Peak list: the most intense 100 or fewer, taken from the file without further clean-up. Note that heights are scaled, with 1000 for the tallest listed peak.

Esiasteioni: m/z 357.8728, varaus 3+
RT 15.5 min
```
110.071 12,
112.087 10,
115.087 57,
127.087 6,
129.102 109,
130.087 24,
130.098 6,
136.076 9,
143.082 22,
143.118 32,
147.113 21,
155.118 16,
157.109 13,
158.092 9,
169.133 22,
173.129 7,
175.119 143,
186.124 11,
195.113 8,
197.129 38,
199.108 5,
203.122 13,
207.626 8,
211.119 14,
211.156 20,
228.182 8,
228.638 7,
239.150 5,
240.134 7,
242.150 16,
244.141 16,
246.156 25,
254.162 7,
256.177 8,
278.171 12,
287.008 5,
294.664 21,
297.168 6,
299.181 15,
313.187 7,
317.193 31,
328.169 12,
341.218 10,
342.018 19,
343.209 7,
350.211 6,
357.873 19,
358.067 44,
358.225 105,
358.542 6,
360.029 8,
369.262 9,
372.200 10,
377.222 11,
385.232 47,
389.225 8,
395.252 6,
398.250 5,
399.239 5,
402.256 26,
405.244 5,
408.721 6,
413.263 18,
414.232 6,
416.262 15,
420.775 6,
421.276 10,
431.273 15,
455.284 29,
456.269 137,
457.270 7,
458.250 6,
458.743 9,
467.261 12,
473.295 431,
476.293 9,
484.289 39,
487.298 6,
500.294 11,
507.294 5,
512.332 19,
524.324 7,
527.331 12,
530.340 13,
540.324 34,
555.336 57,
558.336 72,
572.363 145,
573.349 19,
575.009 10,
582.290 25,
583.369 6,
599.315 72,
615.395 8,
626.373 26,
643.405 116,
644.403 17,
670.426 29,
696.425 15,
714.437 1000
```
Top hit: RVIDDARAR 99%
Mods: none | Calculated mass: 1070.5945 Da | Backbone bonds with an ion: 8 of 8 | From protein: Arf-GAP with GTPase, ANK repeat and PH domain-containing protein 1 (AGAP1, Q9UPQ3) | Organism: Homo sapiens
Fragment matches:
* 175.119 = y1
* 246.156 = y2
* 402.256 = y3
* 473.295 = y4
* 294.664 = y5^2+
* 408.721 = y7^2+
* 458.250 = y8^2+
* 256.177 = b2
* 369.262 = b3
* 484.289 = b4
* 599.315 = b5
* 157.109 = y1-H2O
* 158.092 = y1-NH3
* 385.232 = y3-NH3
* 455.284 = y4-H2O
* 456.269 = y4-NH3
* 228.638 = y4-NH3^2+
* 239.150 = b2-NH3
* 467.261 = b4-NH3
* 582.290 = b5-NH3
* 228.182 = a2
* 357.873 = p^3+
* 299.181 = int ARA
* 112.087 = immonium R-NH3
* 457.270 = y4-NH3 iso1
Looks chimeric with: RSQKPVMVK [z=3] - y1 147.113, b2 244.141, b3 372.200, y3 377.222, y4 476.293, b4 500.294

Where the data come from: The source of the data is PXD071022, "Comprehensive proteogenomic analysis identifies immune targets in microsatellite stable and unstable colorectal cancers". The sample was sourced from Homo sapiens. Frozen tumour tissue was homogenised and lysed in CHAPS. MHC I complexes were immunoprecipitated with W6/32, eluted with acid and peptides desalted on C18 stage tips. Runs used a nanoLC Aurora 25 cm C18 column with a 106 min gradient on an Orbitrap Ascend in DDA mode. The sample: material: primary tumor tissue (colon); clinical group: colorectal adenocarcinoma; extract: HLA class I peptides (W6/32 immunoprecipitation). A protease was not used on the sample before the peptides were measured. Mass spectrometer used: Orbitrap Ascend.